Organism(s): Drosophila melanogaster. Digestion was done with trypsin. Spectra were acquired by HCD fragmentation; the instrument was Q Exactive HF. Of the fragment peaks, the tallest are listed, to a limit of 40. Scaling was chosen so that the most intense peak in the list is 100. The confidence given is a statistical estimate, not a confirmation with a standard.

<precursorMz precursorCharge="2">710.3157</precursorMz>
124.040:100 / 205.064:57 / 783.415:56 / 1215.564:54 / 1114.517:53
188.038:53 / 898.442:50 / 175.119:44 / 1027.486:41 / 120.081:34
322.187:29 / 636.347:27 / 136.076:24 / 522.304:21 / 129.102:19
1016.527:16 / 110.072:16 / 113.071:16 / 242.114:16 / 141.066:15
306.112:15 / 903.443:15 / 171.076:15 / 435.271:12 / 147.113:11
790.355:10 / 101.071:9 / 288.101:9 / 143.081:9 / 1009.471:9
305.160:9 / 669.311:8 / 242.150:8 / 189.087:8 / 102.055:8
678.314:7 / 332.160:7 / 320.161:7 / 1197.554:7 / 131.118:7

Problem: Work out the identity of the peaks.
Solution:
175.119: y1
322.187: y2
435.271: y3
522.304: y4
636.347: y5
783.415: y6
898.442: y7
1027.486: y8
1114.517: y9
1215.564: y10
205.064: b2
306.112: b3
305.160: y2-NH3
1009.471: y8-H2O
1197.554: y10-H2O
141.066: b2-CH4SO
242.114: b3-CH4SO
288.101: b3-H2O
678.314: prec-CH4SO++
171.076: int TS-H2O
189.087: int TS
102.055: imm E
120.081: imm F

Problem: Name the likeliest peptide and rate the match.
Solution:
  GM[Oxidation]TSEDFNSIFR (99%)